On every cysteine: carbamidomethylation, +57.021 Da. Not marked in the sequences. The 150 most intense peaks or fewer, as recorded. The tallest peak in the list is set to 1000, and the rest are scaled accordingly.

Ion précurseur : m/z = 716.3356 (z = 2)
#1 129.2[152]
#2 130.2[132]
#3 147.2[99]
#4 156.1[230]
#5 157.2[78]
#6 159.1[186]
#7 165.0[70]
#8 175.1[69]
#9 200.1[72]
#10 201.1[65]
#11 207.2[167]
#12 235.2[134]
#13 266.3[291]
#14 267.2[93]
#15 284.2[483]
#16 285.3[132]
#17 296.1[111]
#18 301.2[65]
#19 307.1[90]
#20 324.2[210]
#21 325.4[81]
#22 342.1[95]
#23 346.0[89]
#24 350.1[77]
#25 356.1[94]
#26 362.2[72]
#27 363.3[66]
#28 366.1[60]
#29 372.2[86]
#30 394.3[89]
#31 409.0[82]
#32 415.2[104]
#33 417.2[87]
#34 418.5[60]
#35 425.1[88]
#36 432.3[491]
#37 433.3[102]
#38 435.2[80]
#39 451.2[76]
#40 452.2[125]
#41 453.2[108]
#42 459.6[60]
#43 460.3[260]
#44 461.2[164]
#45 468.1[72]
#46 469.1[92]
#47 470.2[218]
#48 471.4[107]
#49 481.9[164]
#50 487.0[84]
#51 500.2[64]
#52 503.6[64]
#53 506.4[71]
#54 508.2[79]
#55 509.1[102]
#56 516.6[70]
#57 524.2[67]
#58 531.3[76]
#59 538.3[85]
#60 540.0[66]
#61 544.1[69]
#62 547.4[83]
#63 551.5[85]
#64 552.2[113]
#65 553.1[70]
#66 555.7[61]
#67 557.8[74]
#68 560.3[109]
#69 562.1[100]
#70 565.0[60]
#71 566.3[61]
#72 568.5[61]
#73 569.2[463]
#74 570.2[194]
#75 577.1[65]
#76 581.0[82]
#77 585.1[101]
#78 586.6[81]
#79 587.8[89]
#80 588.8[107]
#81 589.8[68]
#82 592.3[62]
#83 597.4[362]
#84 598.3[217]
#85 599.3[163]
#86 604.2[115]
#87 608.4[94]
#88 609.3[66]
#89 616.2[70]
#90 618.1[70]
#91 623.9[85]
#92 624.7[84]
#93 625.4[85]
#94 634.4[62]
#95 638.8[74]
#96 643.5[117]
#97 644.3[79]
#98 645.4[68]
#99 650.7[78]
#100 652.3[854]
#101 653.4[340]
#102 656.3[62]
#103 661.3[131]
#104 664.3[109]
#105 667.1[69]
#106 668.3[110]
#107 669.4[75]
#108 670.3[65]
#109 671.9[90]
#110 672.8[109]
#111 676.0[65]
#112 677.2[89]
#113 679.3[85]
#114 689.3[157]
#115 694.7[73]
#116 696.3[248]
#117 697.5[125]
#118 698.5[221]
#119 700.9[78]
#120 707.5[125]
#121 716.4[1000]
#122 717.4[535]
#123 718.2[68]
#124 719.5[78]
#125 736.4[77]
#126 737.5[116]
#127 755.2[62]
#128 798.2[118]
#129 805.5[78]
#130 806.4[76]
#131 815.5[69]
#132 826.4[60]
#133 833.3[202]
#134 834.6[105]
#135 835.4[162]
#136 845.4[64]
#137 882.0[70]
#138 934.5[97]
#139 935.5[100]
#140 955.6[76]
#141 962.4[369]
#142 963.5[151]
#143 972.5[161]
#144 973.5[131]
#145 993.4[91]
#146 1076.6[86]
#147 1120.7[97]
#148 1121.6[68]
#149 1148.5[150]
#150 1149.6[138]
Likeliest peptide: [-17.0265]-QNPHHVHEWHK [confident, 99%]
Monoisotopic mass: 1430.6592 Da
Error: -1.8 ppm
Protein match: Pre-mRNA-splicing factor SYF1 (XAB2, Q9HCS7)
Position in protein: 352-362
Peak annotations: 147.2 is y1, 159.1 is imm W, 266.3 is y2-H2O, 284.2 is y2, 432.3 is a4, 460.3 is b4, 470.2 is y3, 597.4 is b5, 679.3 is b6-NH3, 696.3 is b6, 697.5 is b6 M+1, 707.5 is p-H2O(2+), 736.4 is y5, 833.3 is b7, 835.4 is y6, 962.4 is b8, 963.5 is b8 M+1, 972.5 is y7, 1148.5 is b9, 1149.6 is b9 M+1

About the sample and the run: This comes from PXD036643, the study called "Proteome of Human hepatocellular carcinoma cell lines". The origin of the sample is Homo sapiens. Sample conditions: run type: fraction series; strain: HCCLM3; material: cultured cells; health: hepatocellular carcinoma; medium: DMEM with 10% fetal bovine serum; extract: whole-cell lysate tryptic peptides, high-pH reversed-phase fractionated; fraction: 3. The digesting enzyme was trypsin. Mass spectrometer: Q Exactive HF. Fragmentation method: HCD. Fragment m/z values are accurate only to about 0.5.